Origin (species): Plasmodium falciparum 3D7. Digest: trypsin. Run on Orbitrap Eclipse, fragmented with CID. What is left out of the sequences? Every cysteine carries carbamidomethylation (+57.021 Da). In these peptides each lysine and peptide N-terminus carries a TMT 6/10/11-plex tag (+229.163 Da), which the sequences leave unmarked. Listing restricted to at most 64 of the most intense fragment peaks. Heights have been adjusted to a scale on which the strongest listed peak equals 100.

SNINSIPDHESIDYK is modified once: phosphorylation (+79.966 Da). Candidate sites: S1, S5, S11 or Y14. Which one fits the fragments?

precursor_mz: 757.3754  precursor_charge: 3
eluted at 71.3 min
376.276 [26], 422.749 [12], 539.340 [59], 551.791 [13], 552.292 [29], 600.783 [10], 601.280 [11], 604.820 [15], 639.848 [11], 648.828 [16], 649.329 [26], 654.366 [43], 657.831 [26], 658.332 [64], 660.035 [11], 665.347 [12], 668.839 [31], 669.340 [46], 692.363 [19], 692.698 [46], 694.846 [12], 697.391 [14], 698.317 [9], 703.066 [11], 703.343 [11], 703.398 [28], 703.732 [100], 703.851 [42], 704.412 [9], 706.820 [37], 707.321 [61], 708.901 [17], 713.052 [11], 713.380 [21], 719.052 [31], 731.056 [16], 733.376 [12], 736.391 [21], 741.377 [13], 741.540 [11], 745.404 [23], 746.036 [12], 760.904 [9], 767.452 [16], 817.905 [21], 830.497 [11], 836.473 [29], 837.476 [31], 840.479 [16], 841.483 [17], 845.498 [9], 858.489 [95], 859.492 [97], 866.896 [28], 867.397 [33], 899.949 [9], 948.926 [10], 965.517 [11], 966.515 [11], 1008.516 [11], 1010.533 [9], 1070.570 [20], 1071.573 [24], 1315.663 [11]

It is S11, and not Y14, that fits y2 at 539.340, y3 at 654.366 and y4 at 767.452. When tested against b10²⁺ at 668.839, y9²⁺ at 706.820 and b6 at 858.489, the placement at S11 holds and the placement at S5 does not. Compatible with b10²⁺ at 668.839, y9²⁺ at 706.820 and b6 at 858.489: S11. Not compatible: S1. The modification is assigned to S11: SNINSIPDHES(ph)IDYK.

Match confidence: 0.99
Explained peaks: 859.492 is b6 isotope, 858.489 is b6, 707.321 is y9²⁺ isotope, 539.340 is y2, 669.340 is b10²⁺ isotope, 654.366 is y3, 706.820 is y9²⁺, 668.839 is b10²⁺, 837.476 is y5-H3PO4 isotope, 836.473 is y5-H3PO4, 657.831 is y9-H3PO4²⁺, 376.276 is y1, 1071.573 is b8 isotope, 745.404 is b5, 1070.570 is b8, 841.483 is b6-H2O isotope, 767.452 is y4, 840.479 is b6-H2O, 551.791 is y7-H3PO4²⁺, 830.497 is a6, 703.343 is b11-H3PO4²⁺, 601.280 is y7²⁺ isotope, 966.515 is y6-H3PO4 isotope, 965.517 is y6-H3PO4, 600.783 is y7²⁺